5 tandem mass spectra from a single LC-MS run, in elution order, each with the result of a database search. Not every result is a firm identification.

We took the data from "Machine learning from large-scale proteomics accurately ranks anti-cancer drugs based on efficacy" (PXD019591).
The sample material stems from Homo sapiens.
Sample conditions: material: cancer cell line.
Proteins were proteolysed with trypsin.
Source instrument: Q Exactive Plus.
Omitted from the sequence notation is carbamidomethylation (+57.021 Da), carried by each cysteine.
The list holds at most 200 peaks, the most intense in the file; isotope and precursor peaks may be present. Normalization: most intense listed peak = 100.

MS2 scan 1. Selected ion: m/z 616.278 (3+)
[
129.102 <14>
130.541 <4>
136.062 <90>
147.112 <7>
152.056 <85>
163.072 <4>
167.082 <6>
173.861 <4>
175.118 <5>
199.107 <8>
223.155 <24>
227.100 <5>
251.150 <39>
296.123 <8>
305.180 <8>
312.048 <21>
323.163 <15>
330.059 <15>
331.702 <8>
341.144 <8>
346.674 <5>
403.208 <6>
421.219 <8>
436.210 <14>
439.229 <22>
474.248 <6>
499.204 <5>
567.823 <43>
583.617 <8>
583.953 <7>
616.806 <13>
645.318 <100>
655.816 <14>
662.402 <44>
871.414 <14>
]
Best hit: HLSTPSS[+79.9663]VSPEPQDSAK
Certainty: 0.40
Alternative assignments: HLSTPSSVS[+79.9663]PEPQDSAK - 0.25; HLSTPS[+79.9663]SVSPEPQDSAK - 0.20
The peaks do not settle the modification site.
Peak assignments (best match): y1-H2O 129.102 | y1 147.112 | internal TP 199.107 | a2 223.155 | internal PE 227.100 | b2 251.150 | y3 305.180 | y6++ 323.163 | internal PQD 341.144 | b7-H3PO4++ 346.674 | b4-H2O 421.219 | y8++ 436.210 | b4 439.229 | precursor-H3PO4+++ 583.617 | precursor-H3PO4+++ 13C 583.953 | y6 645.318 | y13-H3PO4++ 655.816 | y8 871.414

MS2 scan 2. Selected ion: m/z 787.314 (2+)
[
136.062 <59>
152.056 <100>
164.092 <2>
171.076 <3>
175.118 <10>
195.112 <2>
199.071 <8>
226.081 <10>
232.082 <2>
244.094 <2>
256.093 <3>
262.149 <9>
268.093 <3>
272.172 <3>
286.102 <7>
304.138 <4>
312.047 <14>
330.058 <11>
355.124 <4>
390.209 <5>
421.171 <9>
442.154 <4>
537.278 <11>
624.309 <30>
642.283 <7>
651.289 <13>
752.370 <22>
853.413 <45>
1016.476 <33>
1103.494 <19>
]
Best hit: SSS[+79.9663]ESYTQSFQSR
Certainty: 0.80
Alternative assignments: SS[+79.9663]SESYTQSFQSR - 0.10; S[+79.9663]SSESYTQSFQSR - 0.05
The peaks do not settle the modification site.
Peak assignments (best match): y1 175.118 | b3-H3PO4 244.094 | y2 262.149 | y3 390.209 | y4 537.278 | y5 624.309 | y11-H3PO4++ 651.289 | y6 752.370 | y7 853.413 | y8 1016.476 | y9 1103.494

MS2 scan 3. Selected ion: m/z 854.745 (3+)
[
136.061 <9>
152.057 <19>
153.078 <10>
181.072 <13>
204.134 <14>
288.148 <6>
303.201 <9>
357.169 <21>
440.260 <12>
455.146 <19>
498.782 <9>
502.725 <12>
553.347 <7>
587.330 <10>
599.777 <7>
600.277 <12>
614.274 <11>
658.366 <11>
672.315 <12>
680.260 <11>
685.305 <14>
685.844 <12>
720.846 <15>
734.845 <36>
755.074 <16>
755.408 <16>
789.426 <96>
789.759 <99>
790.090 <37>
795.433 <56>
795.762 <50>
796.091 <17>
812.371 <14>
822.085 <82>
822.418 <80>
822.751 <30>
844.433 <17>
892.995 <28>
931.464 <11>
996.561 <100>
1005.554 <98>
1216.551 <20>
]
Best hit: MRS[+79.9663]PQPARPGS[+79.9663]AAVPGAAFAPIPR
Certainty: 0.90
Peak assignments: b2 288.148 | b3-H3PO4 357.169 | b3 455.146 | y10++ 498.782 | b8++ 502.725 | y5 553.347 | b11-H3PO4++ 614.274 | b5 680.260 | b13-H3PO4++ 685.305 | b14-H3PO4++ 734.845 | precursor-H3PO4+++ 822.085 | precursor-H3PO4+++ 13C 822.418 | precursor-H3PO4+++ 13C2 822.751 | y19-H3PO4++ 892.995 | y10 996.561 | y21-H3PO4++ 1005.554

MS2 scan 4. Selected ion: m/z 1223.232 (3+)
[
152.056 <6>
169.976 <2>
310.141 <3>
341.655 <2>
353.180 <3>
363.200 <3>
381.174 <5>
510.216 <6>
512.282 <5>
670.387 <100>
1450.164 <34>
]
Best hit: [-17.0265]-QPTAEGSGSDAHSVESLTAQNLSLHSGTAT[+79.9663]PPLTSR
Certainty: 0.15
Alternative assignments: [-17.0265]-QPTAEGSGSDAHSVESLTAQNLSLHS[+79.9663]GTATPPLTSR - 0.10; [-17.0265]-QPTAEGSGSDAHSVESLTAQNLS[+79.9663]LHSGTATPPLTSR - 0.05; [-17.0265]-QPTAEGSGSDAHS[+79.9663]VESLTAQNLSLHSGTATPPLTSR - 0.05
The peaks do not settle the modification site.
Peak assignments (best match): b3 310.141 | a4 353.180 | y3 363.200 | b4 381.174 | b5 510.216 | y6 670.387

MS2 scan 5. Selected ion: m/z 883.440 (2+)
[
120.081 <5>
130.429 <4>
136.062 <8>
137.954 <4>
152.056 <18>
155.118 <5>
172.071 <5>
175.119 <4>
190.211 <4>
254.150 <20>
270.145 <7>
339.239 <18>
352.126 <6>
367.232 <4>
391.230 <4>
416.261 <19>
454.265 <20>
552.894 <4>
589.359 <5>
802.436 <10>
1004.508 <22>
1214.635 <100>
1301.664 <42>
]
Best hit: ALS[+79.9663]ISPLSDASLDLQR
Certainty: 0.90
Peak assignments: y1 175.119 | b3-H3PO4 254.150 | b3 352.126 | b4-H3PO4 367.232 | y3 416.261 | b5-H3PO4 454.265 | y7 802.436 | y9 1004.508 | y11 1214.635 | y12 1301.664